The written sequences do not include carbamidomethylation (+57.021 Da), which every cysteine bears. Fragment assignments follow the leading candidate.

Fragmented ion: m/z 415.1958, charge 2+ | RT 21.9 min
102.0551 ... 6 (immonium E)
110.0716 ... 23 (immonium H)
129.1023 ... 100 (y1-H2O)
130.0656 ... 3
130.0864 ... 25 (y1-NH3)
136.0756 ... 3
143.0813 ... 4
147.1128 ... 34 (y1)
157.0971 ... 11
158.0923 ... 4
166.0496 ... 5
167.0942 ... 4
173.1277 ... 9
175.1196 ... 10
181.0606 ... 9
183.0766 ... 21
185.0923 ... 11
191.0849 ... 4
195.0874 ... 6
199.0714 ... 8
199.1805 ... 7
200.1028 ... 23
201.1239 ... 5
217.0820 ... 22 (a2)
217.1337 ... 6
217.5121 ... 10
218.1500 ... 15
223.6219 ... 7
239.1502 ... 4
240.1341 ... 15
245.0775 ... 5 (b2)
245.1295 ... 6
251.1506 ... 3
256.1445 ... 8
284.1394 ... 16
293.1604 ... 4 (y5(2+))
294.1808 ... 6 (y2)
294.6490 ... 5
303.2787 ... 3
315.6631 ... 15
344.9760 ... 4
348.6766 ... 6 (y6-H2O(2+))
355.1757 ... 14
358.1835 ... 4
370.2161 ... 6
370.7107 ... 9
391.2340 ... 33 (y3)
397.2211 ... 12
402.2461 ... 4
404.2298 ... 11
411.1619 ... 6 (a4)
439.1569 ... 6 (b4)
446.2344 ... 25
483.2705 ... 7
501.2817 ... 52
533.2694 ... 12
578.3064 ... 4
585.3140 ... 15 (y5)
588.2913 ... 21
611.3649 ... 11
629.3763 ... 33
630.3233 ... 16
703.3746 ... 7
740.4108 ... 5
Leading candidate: DEGHPFK
Certainty: 90%
Also possible: none close
Chemical formula: C37H52N10O12 | Mass error: +0.5 ppm | Matched intensity: 36% | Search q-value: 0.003 | Precursor neutral mass: 828.377 Da | Cleavage: one end was not made by the enzyme

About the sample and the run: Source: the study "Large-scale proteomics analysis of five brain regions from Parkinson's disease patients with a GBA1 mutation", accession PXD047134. Source organism: Homo sapiens. Recorded for this sample: material: brain tissue; clinical group: idiopathic Parkinson's disease. Digestion enzyme: trypsin. Instrument: Q Exactive HF, HCD.